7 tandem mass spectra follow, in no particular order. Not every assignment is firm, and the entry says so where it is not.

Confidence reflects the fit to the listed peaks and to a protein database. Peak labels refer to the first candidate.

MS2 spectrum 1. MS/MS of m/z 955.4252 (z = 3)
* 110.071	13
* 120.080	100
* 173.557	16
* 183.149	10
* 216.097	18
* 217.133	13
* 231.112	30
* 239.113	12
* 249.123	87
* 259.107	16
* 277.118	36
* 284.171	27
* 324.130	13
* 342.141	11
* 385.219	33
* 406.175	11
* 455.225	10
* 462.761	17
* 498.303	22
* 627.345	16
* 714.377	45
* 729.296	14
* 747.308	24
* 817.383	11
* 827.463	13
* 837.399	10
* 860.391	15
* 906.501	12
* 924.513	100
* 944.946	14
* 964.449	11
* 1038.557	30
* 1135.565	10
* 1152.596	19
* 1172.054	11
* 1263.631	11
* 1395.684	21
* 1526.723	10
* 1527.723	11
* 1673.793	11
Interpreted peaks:
284.171,y2
385.219,y3
498.303,y4
627.345,y5
714.377,y6
827.463,y7
924.513,y8
462.761,y8++
1038.557,y9
1152.596,y10
1395.684,y12
1526.723,y13
1673.793,y14
837.399,y14++
944.946,y16++
277.118,b2
906.501,y8-H2O
1135.565,y10-NH3
1263.631,y11-NH3
1172.054,y21-H3PO4++
259.107,b2-H2O
406.175,b3-H2O
249.123,a2
216.097,SQ internal
239.113,TH internal
110.071,imm. H
120.080,imm. F
1527.723,y13 isotope
Peptide candidates:
- EFFGSS[Phospho]QLSQFMDQNNPLSEITHK (50%)
- EFFGS[Phospho]SQLSQFMDQNNPLSEITHK (45%)
The fragments leave the site open.

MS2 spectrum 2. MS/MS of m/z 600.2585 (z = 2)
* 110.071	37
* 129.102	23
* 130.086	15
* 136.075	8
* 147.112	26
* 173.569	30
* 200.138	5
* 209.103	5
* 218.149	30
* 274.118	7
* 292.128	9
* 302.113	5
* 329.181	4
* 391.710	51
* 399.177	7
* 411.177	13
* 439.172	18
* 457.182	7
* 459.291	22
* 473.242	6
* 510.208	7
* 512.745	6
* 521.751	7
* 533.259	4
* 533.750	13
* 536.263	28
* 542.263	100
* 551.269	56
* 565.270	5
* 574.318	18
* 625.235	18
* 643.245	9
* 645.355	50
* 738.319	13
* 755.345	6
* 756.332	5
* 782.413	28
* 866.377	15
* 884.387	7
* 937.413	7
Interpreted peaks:
147.112,y1
218.149,y2
459.291,y4
574.318,y5
645.355,y6
782.413,y7
391.710,y7++
473.242,y8++
129.102,y1-H2O
130.086,y1-NH3
200.138,y2-H2O
329.181,y3-NH3
457.182,b4-H3PO4
643.245,b6-H3PO4
756.332,b7-H3PO4
884.387,b8-H3PO4
551.269,precursor-H3PO4++
209.103,HA internal
110.071,imm. H
136.075,imm. Y
Peptide candidates:
- S[Phospho]SYHADLQAK (55%)
- SS[Phospho]YHADLQAK (45%)
The fragments leave the site open.

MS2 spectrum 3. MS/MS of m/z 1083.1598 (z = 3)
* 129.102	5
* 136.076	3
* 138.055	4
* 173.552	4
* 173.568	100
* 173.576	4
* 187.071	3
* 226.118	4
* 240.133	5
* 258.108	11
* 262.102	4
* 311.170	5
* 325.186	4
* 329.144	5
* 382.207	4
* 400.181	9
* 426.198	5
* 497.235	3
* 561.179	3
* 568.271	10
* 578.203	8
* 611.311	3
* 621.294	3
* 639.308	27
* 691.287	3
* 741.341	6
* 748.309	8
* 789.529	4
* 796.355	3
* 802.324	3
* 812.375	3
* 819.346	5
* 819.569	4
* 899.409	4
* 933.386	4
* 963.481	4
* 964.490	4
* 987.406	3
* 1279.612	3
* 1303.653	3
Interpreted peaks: -
Peptide candidates: no reliable match

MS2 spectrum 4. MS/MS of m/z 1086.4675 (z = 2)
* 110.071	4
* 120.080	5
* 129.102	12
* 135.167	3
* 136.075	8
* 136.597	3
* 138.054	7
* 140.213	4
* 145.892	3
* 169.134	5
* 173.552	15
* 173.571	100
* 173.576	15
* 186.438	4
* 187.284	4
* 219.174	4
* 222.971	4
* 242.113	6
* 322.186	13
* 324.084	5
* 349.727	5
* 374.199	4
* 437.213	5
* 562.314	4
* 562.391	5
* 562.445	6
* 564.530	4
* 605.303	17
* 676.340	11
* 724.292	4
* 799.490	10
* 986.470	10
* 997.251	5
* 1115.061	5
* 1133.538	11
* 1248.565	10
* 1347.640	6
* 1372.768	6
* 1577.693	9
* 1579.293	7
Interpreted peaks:
322.186,y2
437.213,y3
605.303,y5
676.340,y6
986.470,y8
1133.538,y9
1248.565,y10
1347.640,y11
1577.693,y13
120.080,imm. F
136.075,imm. Y
Peptide candidates:
- ISQS[Phospho]VDDVDFFYAPADFR (60%)
- IS[Phospho]QSVDDVDFFYAPADFR (40%)
The fragments leave the site open.

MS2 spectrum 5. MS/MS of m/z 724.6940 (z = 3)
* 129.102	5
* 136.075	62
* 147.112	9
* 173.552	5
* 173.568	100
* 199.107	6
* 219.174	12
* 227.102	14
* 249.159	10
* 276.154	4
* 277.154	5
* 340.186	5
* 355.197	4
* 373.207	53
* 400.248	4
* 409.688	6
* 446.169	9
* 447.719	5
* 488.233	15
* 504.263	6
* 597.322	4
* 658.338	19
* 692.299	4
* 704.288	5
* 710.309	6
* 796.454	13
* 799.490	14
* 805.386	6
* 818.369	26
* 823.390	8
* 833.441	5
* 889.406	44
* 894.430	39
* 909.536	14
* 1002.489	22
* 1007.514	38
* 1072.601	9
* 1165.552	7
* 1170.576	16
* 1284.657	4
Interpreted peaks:
147.112,y1
276.154,y2
373.207,y3
488.233,y4
658.338,y6
818.369,y7
409.688,y7++
889.406,y8
1002.489,y9
1165.552,y10
710.309,b6
823.390,b7
894.430,b8
447.719,b8++
1007.514,b9
504.263,b9++
1170.576,b10
129.102,y1-H2O
355.197,y3-H2O
692.299,b6-H2O
805.386,b7-H2O
796.454,b8-H3PO4
909.536,b9-H3PO4
1072.601,b10-H3PO4
199.107,PE-CO internal
227.102,PE internal
249.159,LY-CO internal
277.154,LY internal
446.169,C[Carbamidomethyl]GID internal
136.075,imm. Y
Peptide candidates:
- KAT[Phospho]LDTLALYLAC[Carbamidomethyl]GIDPEK (90%)
- KATLDT[Phospho]LALYLAC[Carbamidomethyl]GIDPEK (5%)
The fragments leave the site open.

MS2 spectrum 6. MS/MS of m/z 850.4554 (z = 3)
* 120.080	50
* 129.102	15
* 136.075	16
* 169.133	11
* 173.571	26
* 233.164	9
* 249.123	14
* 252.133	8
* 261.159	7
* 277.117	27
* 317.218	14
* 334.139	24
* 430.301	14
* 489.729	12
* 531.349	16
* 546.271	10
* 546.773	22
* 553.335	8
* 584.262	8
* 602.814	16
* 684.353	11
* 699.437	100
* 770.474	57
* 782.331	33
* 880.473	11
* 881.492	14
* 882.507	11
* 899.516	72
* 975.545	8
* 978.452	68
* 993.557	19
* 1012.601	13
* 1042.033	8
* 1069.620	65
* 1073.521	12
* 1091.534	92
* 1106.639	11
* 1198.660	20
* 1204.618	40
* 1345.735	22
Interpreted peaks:
317.218,y3
430.301,y4
531.349,y5
699.437,y7
770.474,y8
899.516,y9
1012.601,y10
1069.620,y11
1198.660,y12
1345.735,y13
782.331,b6
978.452,b8
489.729,b8++
1091.534,b9
546.271,b9++
1204.618,b10
602.814,b10++
129.102,y1-H2O
684.353,b6-H3PO4
880.473,b8-H3PO4
993.557,b9-H3PO4
1073.521,b9-H2O
1106.639,b10-H3PO4
233.164,IF-CO internal
249.123,FE-CO internal
261.159,IF internal
277.117,FE internal
334.139,FEG internal
553.335,PATLGL internal
120.080,imm. F
Peptide candidates:
- KLT[Phospho]ETEPVIIFEGIEAPATLGLK (55%)
- KLTET[Phospho]EPVIIFEGIEAPATLGLK (40%)
The fragments leave the site open.

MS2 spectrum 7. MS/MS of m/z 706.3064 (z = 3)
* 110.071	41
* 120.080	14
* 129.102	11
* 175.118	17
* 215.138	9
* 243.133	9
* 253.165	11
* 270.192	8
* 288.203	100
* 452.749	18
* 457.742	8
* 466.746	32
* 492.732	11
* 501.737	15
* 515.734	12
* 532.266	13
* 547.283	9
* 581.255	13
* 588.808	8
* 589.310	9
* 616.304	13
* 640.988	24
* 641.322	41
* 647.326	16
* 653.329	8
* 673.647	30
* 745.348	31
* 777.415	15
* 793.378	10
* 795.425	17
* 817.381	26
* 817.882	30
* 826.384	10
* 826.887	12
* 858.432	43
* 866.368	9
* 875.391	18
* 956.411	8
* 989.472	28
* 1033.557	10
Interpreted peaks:
175.118,y1
288.203,y2
547.283,y5
956.411,y8
270.192,b2
515.734,b8++
581.255,b9++
616.304,y6-H3PO4
745.348,y7-H3PO4
858.432,y8-H3PO4
989.472,y9-H3PO4
253.165,b2-NH3
795.425,b7-H3PO4
875.391,b7-H2O
466.746,b8-H3PO4++
532.266,b9-H3PO4++
588.808,b10-H3PO4++
653.329,b11-H3PO4++
866.368,b15-H3PO4++
673.647,precursor-H3PO4+++
215.138,LE-CO internal
243.133,LE internal
110.071,imm. H
120.080,imm. F
589.310,b10-H3PO4++ isotope
Peptide candidates:
- LRHS[Phospho]FATHMLES[Phospho]SGDLR (75%)
- LRHSFAT[Phospho]HMLES[Phospho]SGDLR (20%)
The fragments leave the site open.

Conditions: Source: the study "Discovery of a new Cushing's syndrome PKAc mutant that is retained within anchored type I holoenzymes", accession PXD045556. Species in the dataset: Escherichia coli and Homo sapiens.